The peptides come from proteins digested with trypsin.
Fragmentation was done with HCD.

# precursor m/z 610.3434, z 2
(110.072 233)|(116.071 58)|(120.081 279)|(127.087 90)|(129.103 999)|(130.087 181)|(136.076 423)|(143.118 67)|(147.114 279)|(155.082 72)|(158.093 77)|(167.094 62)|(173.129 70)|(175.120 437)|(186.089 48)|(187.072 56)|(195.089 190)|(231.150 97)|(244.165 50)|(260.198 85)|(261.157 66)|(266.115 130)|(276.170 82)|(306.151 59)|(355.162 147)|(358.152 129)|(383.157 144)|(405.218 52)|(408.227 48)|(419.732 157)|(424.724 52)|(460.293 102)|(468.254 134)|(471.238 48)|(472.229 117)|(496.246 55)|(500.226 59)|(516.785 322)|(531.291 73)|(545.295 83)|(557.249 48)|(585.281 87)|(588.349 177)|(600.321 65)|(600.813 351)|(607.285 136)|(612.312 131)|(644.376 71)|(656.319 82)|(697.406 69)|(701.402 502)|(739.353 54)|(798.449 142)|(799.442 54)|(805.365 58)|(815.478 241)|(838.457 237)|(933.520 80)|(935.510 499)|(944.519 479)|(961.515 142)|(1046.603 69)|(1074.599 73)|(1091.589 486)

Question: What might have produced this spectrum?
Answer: KFENLQALTR
Certainty: 99%

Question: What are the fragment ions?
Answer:
mz,ion
120.081,imm(F)
158.093,y1-NH3
175.120,y1
276.170,b2
405.218,b3
460.293,y4
588.349,y5
798.449,y7-NH3
815.478,y7
944.519,b8
1091.589,y9

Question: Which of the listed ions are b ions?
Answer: b2, b3 and b8.

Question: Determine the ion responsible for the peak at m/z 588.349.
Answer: It is y5 at m/z 588.349: the last 5 residues (QALTR), charge 1+.

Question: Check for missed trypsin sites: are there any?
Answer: Cleavage was missed after K1, for a total of 1.